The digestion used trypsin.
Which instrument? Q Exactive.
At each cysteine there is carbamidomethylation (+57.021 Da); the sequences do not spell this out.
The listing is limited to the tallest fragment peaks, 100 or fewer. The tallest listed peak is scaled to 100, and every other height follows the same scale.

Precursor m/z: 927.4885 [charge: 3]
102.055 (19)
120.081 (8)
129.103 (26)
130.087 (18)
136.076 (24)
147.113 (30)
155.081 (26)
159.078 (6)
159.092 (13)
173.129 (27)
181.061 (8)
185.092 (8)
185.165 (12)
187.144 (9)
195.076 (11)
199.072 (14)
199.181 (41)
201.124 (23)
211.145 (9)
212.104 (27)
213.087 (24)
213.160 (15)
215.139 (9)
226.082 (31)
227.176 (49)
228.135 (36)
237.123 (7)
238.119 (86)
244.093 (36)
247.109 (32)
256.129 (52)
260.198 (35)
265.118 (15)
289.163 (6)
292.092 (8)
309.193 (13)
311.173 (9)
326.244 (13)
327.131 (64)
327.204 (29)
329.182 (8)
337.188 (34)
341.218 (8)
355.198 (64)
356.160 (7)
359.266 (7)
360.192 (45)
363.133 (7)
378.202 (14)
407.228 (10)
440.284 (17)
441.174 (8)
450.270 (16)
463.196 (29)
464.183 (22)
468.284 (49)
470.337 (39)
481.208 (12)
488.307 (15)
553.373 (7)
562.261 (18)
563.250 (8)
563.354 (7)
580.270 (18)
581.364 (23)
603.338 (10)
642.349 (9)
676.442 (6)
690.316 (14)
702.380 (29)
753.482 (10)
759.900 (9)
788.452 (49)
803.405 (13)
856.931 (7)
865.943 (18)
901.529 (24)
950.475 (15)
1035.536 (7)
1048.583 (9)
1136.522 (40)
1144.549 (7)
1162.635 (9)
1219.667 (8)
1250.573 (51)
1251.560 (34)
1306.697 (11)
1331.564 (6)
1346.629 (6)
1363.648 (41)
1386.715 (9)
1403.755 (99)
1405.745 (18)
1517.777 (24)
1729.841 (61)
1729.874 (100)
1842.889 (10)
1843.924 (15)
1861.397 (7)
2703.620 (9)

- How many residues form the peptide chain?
  Residue count: 26.

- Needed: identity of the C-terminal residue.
  Lysine, symbol K.

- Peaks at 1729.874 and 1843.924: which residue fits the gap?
  The observed gap, 114.050, agrees with the residue mass of asparagine (N), 114.043.

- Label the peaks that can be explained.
  147.113 is y1 | 260.198 is y2 | 359.266 is y3 | 488.307 is y4 | 603.338 is y5 | 788.452 is y7 | 901.529 is y8 | 1162.635 is y10 | 1219.667 is y11 | 1306.697 is y12 | 1403.755 is y13 | 702.380 is y13++ | 1517.777 is y14 | 1729.874 is y16 | 1843.924 is y17 | 1035.536 is y19++ | 244.093 is b2 | 129.103 is y1-H2O | 130.087 is y1-NH3 | 1386.715 is y13-NH3 | 856.931 is y16-NH3++ | 226.082 is b2-H2O | 481.208 is b5-H2O | 580.270 is b6-H2O | 102.055 is a1 | 238.119 is internal PGT-H2O | 256.129 is internal PGT | 326.244 is internal VIL | 327.131 is internal NPD | 341.218 is internal LIN | 355.198 is internal PGTV | 441.174 is internal NPDN | 468.284 is internal PGTVI | 581.364 is internal PGTVIL | 120.081 is Imm-F

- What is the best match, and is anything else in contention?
  1. ENPGTVILINPDNPSGNFLGKDEVLK (0.99)

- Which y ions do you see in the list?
  y1, y2, y3, y4, y5, y7, y8, y10, y11, y12, y13, y14, y16, y17 and y19.